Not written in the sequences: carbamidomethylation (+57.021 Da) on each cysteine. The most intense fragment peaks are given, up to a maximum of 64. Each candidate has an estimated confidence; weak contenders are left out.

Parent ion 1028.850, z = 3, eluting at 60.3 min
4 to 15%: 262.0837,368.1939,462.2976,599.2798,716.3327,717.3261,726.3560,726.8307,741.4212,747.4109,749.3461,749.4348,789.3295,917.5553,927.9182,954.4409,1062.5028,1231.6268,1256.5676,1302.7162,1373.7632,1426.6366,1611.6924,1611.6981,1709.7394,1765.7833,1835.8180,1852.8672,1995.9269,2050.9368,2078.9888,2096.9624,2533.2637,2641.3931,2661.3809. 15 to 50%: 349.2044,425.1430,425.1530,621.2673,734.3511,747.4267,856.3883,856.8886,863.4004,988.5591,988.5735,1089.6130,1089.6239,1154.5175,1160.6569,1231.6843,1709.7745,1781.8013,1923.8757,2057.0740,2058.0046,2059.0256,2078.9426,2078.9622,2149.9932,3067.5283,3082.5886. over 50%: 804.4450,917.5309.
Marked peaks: 349.20 -> y(3), 462.30 -> y(4), 747.43 -> y(7), 804.45 -> y(8), 917.53 -> y(9), 988.57 -> y(10), 1089.61 -> y(11), 1160.66 -> y(12), 1231.68 -> y(13), 1302.72 -> y(14), 1373.76 -> y(15), 2059.03 -> y(22), 262.08 -> b(2), 425.15 -> b(3), 621.27 -> b(5), 734.35 -> b(6), 863.40 -> b(7), 1154.52 -> b(9), 1426.64 -> b(12), 1995.93 -> b(19), 2096.96 -> b(20), 716.33 -> b(6)-H2O, 717.33 -> b(6)-NH3, 1765.78 -> b(16)-NH3, 1835.82 -> b(17)-H2O, 2078.94 -> b(20)-H2O, 2149.99 -> b(21)-H2O
Peptide matches:
  M(ox)NYPVIEYQTNGAN(deam)VAAAATAIGGDLLTTK 40%
  M(ox)NYPVIEYQTNGANVAAAATAIGGDLLTTK via the M+1 peak 30%
  M(ox)NYPVIEYQTN(deam)GANVAAAATAIGGDLLTTK 20%
Precursor neutral mass: 3083.528 Da

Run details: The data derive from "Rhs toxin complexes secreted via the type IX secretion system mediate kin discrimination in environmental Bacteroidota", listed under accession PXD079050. Sample organism: Chryseobacterium nematophagum. The sample: material: culture supernatant (secreted proteins); time: overnight culture; extract: TCA precipitation. Enzymatic digestion was performed using trypsin. MS used: timsTOF HT.